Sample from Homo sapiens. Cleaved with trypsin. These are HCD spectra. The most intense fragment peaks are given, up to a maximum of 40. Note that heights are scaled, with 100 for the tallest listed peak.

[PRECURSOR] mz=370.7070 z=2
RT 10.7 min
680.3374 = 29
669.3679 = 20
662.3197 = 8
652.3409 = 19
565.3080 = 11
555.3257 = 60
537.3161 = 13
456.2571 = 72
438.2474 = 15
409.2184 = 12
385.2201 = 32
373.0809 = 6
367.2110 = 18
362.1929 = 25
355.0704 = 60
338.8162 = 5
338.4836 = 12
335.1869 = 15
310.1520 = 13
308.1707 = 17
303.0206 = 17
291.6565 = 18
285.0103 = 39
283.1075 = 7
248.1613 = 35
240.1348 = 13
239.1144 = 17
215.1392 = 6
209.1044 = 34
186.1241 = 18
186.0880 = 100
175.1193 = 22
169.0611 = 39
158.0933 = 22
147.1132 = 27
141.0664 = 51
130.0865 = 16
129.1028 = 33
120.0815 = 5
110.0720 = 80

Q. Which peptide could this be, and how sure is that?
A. ANVAHTK
Match confidence: 0.99
Alternatives: -

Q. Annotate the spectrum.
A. 110.07 immonium H | 129.10 y1-H2O | 130.09 y1-NH3 | 147.11 y1 | 158.09 a2 | 169.06 b2-NH3 | 186.09 b2 | 209.10 int AH | 239.11 int HT | 248.16 y2 | 308.17 int VAH | 310.15 int AHT | 335.19 y6²⁺ | 362.19 precursor-NH3²⁺ | 367.21 y3-H2O | 385.22 y3 | 409.22 int VAHT | 438.25 y4-H2O | 456.26 y4 | 537.32 y5-H2O | 555.33 y5 | 652.34 y6-NH3 | 669.37 y6